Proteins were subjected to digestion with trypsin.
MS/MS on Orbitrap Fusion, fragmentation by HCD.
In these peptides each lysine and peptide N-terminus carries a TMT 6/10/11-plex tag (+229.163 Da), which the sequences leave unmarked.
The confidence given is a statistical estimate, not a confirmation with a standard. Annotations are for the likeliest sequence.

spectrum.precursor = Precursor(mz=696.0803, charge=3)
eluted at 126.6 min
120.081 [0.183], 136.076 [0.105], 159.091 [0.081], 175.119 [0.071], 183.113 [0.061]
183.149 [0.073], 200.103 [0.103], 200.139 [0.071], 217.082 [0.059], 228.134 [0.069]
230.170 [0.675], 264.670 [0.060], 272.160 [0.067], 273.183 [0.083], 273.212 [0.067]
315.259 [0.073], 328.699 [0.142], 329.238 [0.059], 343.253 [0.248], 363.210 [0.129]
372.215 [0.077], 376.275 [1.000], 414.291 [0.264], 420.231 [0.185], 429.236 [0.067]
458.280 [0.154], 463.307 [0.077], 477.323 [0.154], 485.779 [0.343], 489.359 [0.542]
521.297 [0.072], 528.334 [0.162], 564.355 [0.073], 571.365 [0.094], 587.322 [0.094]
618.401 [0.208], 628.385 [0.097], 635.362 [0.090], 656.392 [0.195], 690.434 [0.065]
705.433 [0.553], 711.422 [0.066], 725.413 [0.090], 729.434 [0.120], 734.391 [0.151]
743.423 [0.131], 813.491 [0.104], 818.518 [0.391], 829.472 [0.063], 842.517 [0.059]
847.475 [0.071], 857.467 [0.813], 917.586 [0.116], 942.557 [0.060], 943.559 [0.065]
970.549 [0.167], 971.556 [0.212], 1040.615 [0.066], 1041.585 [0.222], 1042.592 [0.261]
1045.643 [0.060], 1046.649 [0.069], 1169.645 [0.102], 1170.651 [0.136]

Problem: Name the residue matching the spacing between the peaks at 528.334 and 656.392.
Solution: Here the gap is 128.058, a match for glutamine (Q) with its residue mass of 128.059.

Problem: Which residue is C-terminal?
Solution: Lysine (K)

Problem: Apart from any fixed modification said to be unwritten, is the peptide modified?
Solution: No, none.

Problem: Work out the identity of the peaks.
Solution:
376.28 y1
489.36 y2
618.40 y3
705.43 y4
818.52 y5
917.59 y6
1045.64 y7
343.25 b1
414.29 b2
528.33 b3
656.39 b4
743.42 b5
857.47 b6
970.55 b7
1041.59 b8
1169.65 b9
725.41 b5-H2O
315.26 a1
829.47 a6
942.56 a7
200.10 int AQ
200.14 int NI-CO
217.08 int SE
228.13 int NI
429.24 int VLSE
230.17 tag ion
943.56 a7 isotope
1042.59 b8 isotope
1046.65 y7 isotope
1170.65 b9 isotope

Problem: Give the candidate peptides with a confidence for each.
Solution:
  LANQSNIAQVLSELK (prob. 99%)

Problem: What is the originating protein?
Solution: AP complex subunit beta (AP-1-2beta, Q24253), residues 346 to 360.

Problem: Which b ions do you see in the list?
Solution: b1, b2, b3, b4, b5, b6, b7, b8 and b9.